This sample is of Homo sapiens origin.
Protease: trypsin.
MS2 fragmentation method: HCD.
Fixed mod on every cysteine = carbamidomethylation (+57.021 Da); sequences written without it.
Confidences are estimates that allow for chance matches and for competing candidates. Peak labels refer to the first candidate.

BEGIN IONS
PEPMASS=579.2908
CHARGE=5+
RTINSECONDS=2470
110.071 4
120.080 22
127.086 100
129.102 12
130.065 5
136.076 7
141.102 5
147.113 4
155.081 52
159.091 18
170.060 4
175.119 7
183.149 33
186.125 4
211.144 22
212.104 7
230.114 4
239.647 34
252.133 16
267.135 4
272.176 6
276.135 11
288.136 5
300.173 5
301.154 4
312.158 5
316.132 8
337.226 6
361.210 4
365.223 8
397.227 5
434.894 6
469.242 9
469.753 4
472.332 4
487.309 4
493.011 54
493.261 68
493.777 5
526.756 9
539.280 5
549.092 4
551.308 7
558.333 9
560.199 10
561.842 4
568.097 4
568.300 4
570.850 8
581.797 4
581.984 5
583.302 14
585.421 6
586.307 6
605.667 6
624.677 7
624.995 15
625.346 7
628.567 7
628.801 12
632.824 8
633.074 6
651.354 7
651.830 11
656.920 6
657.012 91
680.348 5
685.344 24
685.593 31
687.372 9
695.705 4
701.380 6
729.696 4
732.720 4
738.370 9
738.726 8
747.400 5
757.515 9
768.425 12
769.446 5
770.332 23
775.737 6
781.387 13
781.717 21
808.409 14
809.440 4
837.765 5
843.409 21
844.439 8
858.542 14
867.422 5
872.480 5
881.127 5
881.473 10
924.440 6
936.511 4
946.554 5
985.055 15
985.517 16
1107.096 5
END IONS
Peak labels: Imm-H 110.071, Imm-F 120.080, a(2)+ 127.086, b(2)+ 155.081, Imm-W 159.091, y(1)+ 175.119, PL-CO internal 183.149, PL internal 211.144, y(3)++ 239.647, b(3)+ 252.133, LW-CO internal 272.176, LW internal 300.173, a(4)+ 337.226, y(5)++ 361.210, b(4)+ 365.223, y(10)+++ 434.894, y(7)++ 469.242, y(8)++ 526.756, y(13)+++ 539.280, b(5)+ 551.308, WEED internal 560.199, y(14)+++ 581.984, y(9)++ 583.302, y(15)+++ 605.667, y(10)++ 651.830, y(17)+++ 657.012, b(6)+ 680.348, y(19)+++ 738.370, PLWEED internal 770.332, y(20)+++ 781.387, y(20)+++ iso1 781.717, y(13)++ 808.409, y(21)+++ 843.409
ID: GPPLWEEDPGAKDVVHLDSEKDFRR
Estimated confidence: firm
Competing matches: none
Modifications: none; Formula: C128H194N36O41; Source protein: Protein disulfide-isomerase A5 (PDIA5, Q14554); Residues: 140-164; Species: Homo sapiens; Precursor neutral mass: 2891.418 Da; Residues whose order the peaks leave open: G1-P2, E7-D8, P9-G10, D13-V15, S19-E20, K21-D22, F23-R24